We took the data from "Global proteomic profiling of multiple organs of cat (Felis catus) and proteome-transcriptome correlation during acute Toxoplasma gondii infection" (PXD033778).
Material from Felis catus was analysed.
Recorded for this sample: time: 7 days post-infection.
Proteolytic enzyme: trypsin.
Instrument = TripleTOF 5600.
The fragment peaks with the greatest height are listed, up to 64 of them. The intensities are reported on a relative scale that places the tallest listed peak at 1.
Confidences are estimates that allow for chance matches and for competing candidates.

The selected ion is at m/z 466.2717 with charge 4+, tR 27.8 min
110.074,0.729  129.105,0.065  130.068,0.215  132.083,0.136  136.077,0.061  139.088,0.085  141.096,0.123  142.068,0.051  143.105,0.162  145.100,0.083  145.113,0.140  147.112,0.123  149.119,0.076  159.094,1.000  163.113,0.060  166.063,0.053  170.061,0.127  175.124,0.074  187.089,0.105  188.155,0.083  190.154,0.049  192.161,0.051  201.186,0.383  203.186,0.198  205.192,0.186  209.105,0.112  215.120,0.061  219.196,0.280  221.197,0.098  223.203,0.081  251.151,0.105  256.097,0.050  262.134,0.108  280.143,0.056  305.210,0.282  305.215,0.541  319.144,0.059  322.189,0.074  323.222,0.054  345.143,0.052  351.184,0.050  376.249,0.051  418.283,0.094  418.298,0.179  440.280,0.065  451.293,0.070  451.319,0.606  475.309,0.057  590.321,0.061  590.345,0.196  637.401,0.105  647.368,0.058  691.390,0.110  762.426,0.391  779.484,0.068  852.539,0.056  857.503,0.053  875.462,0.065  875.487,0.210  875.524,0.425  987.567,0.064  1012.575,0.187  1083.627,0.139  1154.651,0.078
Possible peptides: {"[iTRAQ8plex]-LGDTALHAAAWK[iTRAQ8plex]": "firm"}
Mods: an iTRAQ 8-plex tag on the N-terminus and an iTRAQ 8-plex tag on K12 | Precursor error: -5.1 ppm | Share of listed intensity explained: 54% | Cleavages seen: 11 of 11 | Source protein: Osteoclast stimulating factor 1 (OSTF1, A0ABI7YNR4) | Location: 208-219 | Measured neutral mass: 1861.058 Da | Order not shown by the fragments: none
Ion assignments:
110.074,0.729[H immonium]  129.105,0.065[?]  130.068,0.215[?]  132.083,0.136[?]  136.077,0.061[?]  139.088,0.085[?]  141.096,0.123[?]  142.068,0.051[?]  143.105,0.162[?]  145.100,0.083[?]  145.113,0.140[?]  147.112,0.123[?]  149.119,0.076[?]  159.094,1.000[W immonium]  163.113,0.060[?]  166.063,0.053[?]  170.061,0.127[?]  175.124,0.074[?]  187.089,0.105[?]  188.155,0.083[?]  190.154,0.049[?]  192.161,0.051[?]  201.186,0.383[?]  203.186,0.198[?]  205.192,0.186[?]  209.105,0.112[internal HA]  215.120,0.061[?]  219.196,0.280[?]  221.197,0.098[?]  223.203,0.081[?]  251.151,0.105[internal LH]  256.097,0.050[?]  262.134,0.108[?]  280.143,0.056[internal HAA]  305.210,0.282[?]  305.215,0.541[tag ion]  319.144,0.059[?]  322.189,0.074[internal ALH]  323.222,0.054[?]  345.143,0.052[internal GDTA]  351.184,0.050[?]  376.249,0.051[?]  418.283,0.094[?]  418.298,0.179[b1]  440.280,0.065[?]  451.293,0.070[?]  451.319,0.606[y1]  475.309,0.057[b2]  590.321,0.061[?]  590.345,0.196[b3]  637.401,0.105[y2]  647.368,0.058[?]  691.390,0.110[b4]  762.426,0.391[b5]  779.484,0.068[y4]  852.539,0.056[?]  857.503,0.053[b6-H2O]  875.462,0.065[?]  875.487,0.210[?]  875.524,0.425[b6]  987.567,0.064[y6]  1012.575,0.187[b7]  1083.627,0.139[b8]  1154.651,0.078[b9]